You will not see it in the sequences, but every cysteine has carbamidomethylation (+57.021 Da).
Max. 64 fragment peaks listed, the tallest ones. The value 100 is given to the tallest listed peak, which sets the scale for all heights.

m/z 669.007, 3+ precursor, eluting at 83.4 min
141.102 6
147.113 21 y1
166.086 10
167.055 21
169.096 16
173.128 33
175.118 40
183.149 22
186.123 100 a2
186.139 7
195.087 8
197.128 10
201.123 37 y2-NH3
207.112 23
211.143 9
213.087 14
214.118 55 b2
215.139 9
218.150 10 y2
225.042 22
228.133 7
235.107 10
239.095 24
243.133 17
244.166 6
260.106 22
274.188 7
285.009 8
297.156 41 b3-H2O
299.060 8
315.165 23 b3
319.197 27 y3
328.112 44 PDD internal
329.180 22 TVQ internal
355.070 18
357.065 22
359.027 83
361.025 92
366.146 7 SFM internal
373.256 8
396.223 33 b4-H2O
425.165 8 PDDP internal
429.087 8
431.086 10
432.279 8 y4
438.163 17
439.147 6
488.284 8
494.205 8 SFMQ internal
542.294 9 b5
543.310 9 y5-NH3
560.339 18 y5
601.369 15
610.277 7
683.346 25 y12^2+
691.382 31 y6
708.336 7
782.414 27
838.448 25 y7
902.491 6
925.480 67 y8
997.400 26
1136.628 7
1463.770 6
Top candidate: NVTVQPDDPISFMQLTAK picked at isotope +1, 0.90
Monoisotopic mass: 2003.0034 Da | Backbone bonds with an ion: 12 of 17 | Observed mass: 2003.999 Da (M+1 peak)

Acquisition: In terms of species, the sample is from Homo sapiens. Conditions of this sample: clinical group: rheumatoid arthritis; material: CD4+ T cells; treatment: tocilizumab; time: 4 months; method: LC-MS/MS Q Exactive. Digestion was done with trypsin. Dissociation method: HCD.